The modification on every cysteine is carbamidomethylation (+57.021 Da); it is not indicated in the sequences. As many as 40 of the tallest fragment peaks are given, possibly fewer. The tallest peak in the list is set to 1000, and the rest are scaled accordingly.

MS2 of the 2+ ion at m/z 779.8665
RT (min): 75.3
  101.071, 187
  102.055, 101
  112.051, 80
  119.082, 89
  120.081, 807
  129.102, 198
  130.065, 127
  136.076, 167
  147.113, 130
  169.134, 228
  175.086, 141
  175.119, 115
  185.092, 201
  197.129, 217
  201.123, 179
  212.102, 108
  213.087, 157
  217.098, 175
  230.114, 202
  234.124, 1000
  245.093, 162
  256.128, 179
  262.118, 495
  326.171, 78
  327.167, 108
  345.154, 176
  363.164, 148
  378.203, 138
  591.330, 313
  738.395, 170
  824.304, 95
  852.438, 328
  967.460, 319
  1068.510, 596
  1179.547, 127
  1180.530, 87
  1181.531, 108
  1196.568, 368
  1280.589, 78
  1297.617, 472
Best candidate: NFTQTDNFGRPVY
Reliability: 0.99
Mods: none
Calculated mass: 1557.7212 Da
Precursor mass error: -1.8 ppm
Backbone bonds with an ion: 8 of 12
From protein: Uncharacterized protein (D9Q98_004722, A0A9D4TQ92)
Observed mass: 1557.718 Da
Peptide ends: one end was not made by the enzyme
Order taken from the database: N1-F2, G9-R10, P11-Y13
Peaks accounted for:
  101.071, 187 immonium Q
  102.055, 101 none
  112.051, 80 none
  119.082, 89 none
  120.081, 807 immonium F
  129.102, 198 none
  130.065, 127 none
  136.076, 167 immonium Y
  147.113, 130 none
  169.134, 228 int. PV-CO
  175.086, 141 none
  175.119, 115 none
  185.092, 201 none
  197.129, 217 int. PV
  201.123, 179 none
  212.102, 108 int. TQ-H2O
  213.087, 157 none
  217.098, 175 none
  230.114, 202 int. TQ
  234.124, 1000 a2
  245.093, 162 b2-NH3
  256.128, 179 none
  262.118, 495 b2
  326.171, 78 none
  327.167, 108 none
  345.154, 176 b3-H2O
  363.164, 148 b3
  378.203, 138 y3
  591.330, 313 y5
  738.395, 170 y6
  824.304, 95 none
  852.438, 328 y7
  967.460, 319 y8
  1068.510, 596 y9
  1179.547, 127 y10-NH3
  1180.530, 87 none
  1181.531, 108 b10
  1196.568, 368 y10
  1280.589, 78 y11-NH3
  1297.617, 472 y11

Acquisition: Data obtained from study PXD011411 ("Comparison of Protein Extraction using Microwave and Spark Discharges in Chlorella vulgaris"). The biological material was derived from Chlorella vulgaris. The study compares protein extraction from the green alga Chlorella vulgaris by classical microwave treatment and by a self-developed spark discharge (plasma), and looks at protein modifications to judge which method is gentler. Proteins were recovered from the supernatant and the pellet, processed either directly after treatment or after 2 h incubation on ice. Experimental condition: material: whole cells; treatment: spark discharge; extract: pellet; time: directly processed. Enzyme: trypsin. Fragmentation by HCD; spectra measured on Q Exactive.